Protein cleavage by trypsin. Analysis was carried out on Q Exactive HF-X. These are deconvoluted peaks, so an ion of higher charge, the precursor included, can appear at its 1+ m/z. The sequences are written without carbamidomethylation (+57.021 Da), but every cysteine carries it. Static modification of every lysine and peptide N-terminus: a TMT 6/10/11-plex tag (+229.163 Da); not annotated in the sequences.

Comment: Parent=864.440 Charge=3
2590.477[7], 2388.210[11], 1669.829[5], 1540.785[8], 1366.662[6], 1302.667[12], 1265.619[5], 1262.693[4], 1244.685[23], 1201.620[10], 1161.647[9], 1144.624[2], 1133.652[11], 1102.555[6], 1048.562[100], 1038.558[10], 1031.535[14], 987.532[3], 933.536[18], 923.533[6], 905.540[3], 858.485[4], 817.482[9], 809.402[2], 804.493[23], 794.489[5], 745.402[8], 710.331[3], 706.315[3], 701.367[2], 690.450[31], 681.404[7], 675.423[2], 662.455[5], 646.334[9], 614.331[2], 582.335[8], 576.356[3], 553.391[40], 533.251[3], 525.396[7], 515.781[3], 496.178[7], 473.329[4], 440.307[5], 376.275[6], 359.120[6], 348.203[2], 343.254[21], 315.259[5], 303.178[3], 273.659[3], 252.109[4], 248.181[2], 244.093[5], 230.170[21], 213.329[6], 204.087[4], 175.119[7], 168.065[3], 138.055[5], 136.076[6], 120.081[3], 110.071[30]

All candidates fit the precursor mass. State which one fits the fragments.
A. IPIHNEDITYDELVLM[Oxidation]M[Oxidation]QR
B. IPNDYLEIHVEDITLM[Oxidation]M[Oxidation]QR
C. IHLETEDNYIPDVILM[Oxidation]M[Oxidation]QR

A

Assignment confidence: 0.99
Assigned peaks:
| m/z | ion |
|---|---|
| 110.071 | imm. H |
| 136.076 | imm. Y |
| 175.119 | y1 |
| 230.170 | whole tag |
| 244.093 | internal NE |
| 252.109 | internal HN |
| 303.178 | y2 |
| 315.259 | a1 |
| 343.254 | b1 |
| 348.203 | internal PIH |
| 359.120 | internal NED |
| 440.307 | b2 |
| 496.178 | internal HNED |
| 515.781 | b7-H2O 2+ |
| 525.396 | a3 |
| 533.251 | y4-CH4SO |
| 553.391 | b3 |
| 646.334 | y5-CH4SO |
| 662.455 | a4 |
| 690.450 | b4 |
| 706.315 | internal PIHNED |
| 710.331 | y5 |
| 745.402 | y6-CH4SO |
| 804.493 | b5 |
| 809.402 | y6 |
| 858.485 | y7-CH4SO |
| 905.540 | a6 |
| 933.536 | b6 |
| 987.532 | y8-CH4SO |
| 1031.535 | b7-NH3 |
| 1048.562 | b7 |
| 1102.555 | y9-CH4SO |
| 1133.652 | a8 |
| 1144.624 | b8-NH3 |
| 1161.647 | b8 |
| 1244.685 | b9-H2O |
| 1262.693 | b9 |
| 1265.619 | y10-CH4SO |
| 1366.662 | y11-CH4SO |
| 1540.785 | b11 |
| 1669.829 | b12 |